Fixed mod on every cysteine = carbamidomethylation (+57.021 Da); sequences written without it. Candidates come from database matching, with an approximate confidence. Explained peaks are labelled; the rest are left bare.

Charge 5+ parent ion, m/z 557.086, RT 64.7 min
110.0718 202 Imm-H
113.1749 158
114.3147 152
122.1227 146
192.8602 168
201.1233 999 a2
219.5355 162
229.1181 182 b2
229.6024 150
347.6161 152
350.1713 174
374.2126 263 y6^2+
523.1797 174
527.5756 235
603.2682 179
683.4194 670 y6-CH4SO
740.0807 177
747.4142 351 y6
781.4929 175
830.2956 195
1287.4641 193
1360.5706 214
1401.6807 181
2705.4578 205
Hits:
#1 DLDIFDRVGHSTAHDEIIPM[Oxidation]SIRK (0.60)
Measured neutral mass: 2780.394 Da

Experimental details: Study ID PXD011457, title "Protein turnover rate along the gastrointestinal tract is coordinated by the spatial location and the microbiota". The analysed material came from Mus musculus. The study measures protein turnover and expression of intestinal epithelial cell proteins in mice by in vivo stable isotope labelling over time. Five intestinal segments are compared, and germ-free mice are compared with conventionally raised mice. Protease for the digest: trypsin. Peptide fragmentation: HCD.